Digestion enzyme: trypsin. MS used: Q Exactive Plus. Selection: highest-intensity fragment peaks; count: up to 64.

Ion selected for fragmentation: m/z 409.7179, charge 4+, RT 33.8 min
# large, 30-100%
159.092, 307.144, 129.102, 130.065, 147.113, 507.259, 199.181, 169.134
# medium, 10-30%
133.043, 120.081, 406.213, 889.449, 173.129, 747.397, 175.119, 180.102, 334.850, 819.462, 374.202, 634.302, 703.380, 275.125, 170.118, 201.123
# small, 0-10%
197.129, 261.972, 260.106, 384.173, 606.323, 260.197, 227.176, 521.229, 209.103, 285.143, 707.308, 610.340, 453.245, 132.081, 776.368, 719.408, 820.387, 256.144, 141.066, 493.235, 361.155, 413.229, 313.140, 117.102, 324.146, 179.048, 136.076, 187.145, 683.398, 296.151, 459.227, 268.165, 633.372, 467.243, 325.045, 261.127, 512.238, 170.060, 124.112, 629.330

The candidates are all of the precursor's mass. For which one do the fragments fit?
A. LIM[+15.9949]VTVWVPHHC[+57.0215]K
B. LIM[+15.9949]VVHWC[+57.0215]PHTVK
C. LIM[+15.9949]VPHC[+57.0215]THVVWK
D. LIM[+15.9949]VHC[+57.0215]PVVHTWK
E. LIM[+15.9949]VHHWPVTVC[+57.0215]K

Best fit: E

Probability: 0.99
Fragment assignments: 147.113 -> y1; 307.144 -> y2; 406.213 -> y3; 507.259 -> y4; 606.323 -> y5; 703.380 -> y6; 227.176 -> b2; 610.340 -> b5; 747.397 -> b6; 374.202 -> b6^2; 467.243 -> b7^2; 129.102 -> y1-18; 683.398 -> b6-64; 199.181 -> a2; 169.134 -> internal-PV-28; 173.129 -> internal-VT-28; 197.129 -> internal-PV; 201.123 -> internal-VT; 260.106 -> internal-VC[+57.0215]; 261.127 -> internal-IM[+15.9949]; 275.125 -> internal-HH; 296.151 -> internal-HW-28; 324.146 -> internal-HW; 361.155 -> internal-TVC[+57.0215]; 384.173 -> internal-M[+15.9949]VH; 521.229 -> internal-M[+15.9949]VHH; 133.043 -> immonium C(cam); 159.092 -> immonium W